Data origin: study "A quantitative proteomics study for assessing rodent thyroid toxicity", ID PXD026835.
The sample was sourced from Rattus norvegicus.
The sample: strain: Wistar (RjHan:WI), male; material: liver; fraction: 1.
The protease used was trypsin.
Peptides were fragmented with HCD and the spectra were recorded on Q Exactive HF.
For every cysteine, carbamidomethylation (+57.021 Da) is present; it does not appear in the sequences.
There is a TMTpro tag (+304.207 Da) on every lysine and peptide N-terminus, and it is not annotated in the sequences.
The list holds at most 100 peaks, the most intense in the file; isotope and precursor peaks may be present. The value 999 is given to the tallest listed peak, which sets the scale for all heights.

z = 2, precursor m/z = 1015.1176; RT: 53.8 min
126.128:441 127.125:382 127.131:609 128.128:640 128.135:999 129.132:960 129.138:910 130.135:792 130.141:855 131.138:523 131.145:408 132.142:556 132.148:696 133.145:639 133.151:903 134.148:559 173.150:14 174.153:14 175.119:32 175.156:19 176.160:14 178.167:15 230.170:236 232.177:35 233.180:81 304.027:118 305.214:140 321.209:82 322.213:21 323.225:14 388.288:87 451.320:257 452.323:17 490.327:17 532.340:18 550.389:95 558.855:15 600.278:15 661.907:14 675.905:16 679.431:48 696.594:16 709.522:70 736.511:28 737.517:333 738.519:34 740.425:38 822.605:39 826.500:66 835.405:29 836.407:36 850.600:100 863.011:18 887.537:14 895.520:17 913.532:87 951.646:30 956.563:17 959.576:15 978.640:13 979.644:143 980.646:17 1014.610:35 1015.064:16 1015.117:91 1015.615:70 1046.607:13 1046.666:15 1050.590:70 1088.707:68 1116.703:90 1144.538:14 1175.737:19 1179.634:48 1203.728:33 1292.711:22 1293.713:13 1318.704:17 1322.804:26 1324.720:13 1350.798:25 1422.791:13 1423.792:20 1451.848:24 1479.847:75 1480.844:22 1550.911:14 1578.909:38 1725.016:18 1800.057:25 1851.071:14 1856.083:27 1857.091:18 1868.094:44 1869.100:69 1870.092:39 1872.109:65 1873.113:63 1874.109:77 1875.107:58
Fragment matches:
126.13  reporter ion
127.13  reporter ion
127.13  reporter ion
128.13  reporter ion
128.14  reporter ion
129.13  reporter ion
129.14  reporter ion
130.14  reporter ion
130.14  reporter ion
131.14  reporter ion
131.15  reporter ion
132.14  reporter ion
132.15  reporter ion
133.15  reporter ion
133.15  reporter ion
134.15  reporter ion
305.21  tag ion
451.32  y1+
452.32  y1+ isotope
550.39  y2+
558.86  b4++
675.91  b6++
679.43  y3+
709.52  a1+
737.52  b1+
738.52  b1+ isotope
740.43  b7++
822.61  a2+
826.50  y4+
850.60  b2+
895.52  y5-H2O+
913.53  y5+
951.65  a3+
979.64  b3+
980.65  b3+ isotope
1015.12  prec++
1015.62  prec++ isotope
1050.59  y6+
1088.71  a4+
1116.70  b4+
1175.74  a5+
1179.63  y7+
1203.73  b5+
1292.71  y8+
1293.71  y8+ isotope
1322.80  a6+
1350.80  b6+
1451.85  a7+
1479.85  b7+
1480.84  b7+ isotope
1550.91  a8+
1578.91  b8+
Sequence: KIEHSFEVK
Assignment confidence: 0.99
Precursor mass error: +0.8 ppm
Matched intensity: 89%
Bond coverage: 8 of 8
Order taken from the database: none